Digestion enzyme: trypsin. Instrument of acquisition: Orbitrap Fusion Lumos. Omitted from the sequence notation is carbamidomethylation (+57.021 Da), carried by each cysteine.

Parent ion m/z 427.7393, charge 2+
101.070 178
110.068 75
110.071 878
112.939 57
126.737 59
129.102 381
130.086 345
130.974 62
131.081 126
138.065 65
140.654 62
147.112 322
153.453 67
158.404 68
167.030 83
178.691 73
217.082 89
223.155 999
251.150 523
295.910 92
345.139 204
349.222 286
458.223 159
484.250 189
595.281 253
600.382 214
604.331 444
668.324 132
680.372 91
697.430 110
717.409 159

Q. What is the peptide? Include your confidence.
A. HISEQIK
Est. probability: 0.85
Alternatives: IHETNLK, probability 0.05
Different peptides fit this precursor.

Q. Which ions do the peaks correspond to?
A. {"y(1)": 147.11, "y(5)": 604.33, "y(6)": 717.41, "b(2)": 251.15, "b(5)": 595.28, "y(1)-H2O": 129.10, "y(1)-NH3": 130.09, "a(2)": 223.16, "internal SE": 217.08, "internal SEQ": 345.14, "internal ISEQ": 458.22, "Q immonium": 101.07, "H immonium": 110.07}

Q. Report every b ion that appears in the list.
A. b2 and b5.

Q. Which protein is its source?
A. NADPH-dependent FMN reductase (Fjoh_2187, A5FHW0), residues 27 to 33.

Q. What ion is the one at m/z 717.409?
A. m/z 717.409: y(6), the last 6 residues (ISEQIK), charge 1+.

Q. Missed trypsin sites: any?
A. No missed sites.